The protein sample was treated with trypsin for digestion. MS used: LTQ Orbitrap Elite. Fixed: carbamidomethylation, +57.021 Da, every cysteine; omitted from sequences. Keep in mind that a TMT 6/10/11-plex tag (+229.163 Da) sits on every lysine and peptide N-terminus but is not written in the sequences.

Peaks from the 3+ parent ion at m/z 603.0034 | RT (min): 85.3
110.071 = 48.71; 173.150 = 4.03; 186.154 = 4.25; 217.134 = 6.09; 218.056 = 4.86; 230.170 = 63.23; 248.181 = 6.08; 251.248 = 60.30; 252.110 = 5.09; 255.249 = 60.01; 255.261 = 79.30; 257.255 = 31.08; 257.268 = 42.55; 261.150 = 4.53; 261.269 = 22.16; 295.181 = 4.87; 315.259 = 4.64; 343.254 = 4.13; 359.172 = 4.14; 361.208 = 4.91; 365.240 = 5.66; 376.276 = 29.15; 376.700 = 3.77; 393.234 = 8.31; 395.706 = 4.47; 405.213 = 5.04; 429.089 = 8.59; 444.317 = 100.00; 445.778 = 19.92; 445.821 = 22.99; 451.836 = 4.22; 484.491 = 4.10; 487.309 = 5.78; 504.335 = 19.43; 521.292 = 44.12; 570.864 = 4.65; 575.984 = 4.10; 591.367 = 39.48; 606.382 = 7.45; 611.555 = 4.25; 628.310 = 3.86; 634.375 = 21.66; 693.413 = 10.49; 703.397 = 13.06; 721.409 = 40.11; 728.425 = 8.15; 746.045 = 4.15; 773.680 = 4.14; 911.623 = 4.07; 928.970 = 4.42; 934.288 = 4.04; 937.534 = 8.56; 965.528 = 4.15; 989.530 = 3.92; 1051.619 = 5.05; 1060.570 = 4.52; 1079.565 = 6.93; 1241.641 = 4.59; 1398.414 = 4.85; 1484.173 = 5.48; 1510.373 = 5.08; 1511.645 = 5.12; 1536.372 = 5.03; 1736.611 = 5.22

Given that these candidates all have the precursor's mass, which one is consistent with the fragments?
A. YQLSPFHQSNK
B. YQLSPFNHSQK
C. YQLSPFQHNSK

(B)

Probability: 0.99
Explained peaks: {"y1": 376.276, "y2": 504.335, "y3": 591.367, "y4": 728.425, "y6": 989.530, "b1": 393.234, "b2": 521.292, "b3": 634.375, "b4": 721.409, "b6": 965.528, "b7": 1079.565, "y2-NH3": 487.309, "b4-H2O": 703.397, "a1": 365.240, "a3": 606.382, "a4": 693.413, "a6": 937.534, "internal PFN": 359.172, "immonium H": 110.071, "whole tag": 230.170}